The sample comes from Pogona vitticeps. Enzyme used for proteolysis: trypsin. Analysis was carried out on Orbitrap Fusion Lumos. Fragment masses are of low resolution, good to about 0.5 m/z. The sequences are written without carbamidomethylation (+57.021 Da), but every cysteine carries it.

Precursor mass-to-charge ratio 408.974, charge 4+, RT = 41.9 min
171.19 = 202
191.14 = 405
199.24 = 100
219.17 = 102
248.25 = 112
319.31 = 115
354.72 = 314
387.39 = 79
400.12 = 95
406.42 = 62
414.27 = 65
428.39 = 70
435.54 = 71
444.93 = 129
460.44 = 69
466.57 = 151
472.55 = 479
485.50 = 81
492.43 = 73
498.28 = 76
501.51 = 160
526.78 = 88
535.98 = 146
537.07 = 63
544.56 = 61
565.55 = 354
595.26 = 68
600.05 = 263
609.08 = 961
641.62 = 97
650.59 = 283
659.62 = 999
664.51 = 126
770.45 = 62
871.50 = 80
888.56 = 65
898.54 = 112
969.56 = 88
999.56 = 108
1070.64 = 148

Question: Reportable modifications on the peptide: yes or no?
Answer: The answer is no.

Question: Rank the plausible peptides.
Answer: SMPTSGAIDRVAKATK (99%)

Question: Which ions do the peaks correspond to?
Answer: a2 191.14, b2 219.17, y2 248.25, y3 319.31, y7^2+ 387.39, y12^3+ 406.42, y8^2+ 444.93, y14^3+ 472.55, y9-H2O^2+ 492.43, y9^2+ 501.51, y11^2+ 565.55, y12-H2O^2+ 600.05, y12^2+ 609.08, y13-H2O^2+ 650.59, y13^2+ 659.62, y8-NH3 871.50, y8 888.56, b10-NH3 999.56

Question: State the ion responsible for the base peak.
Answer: What appears at m/z 659.62 is y13^2+, namely the last 13 residues (TSGAIDRVAKATK), charge 2+.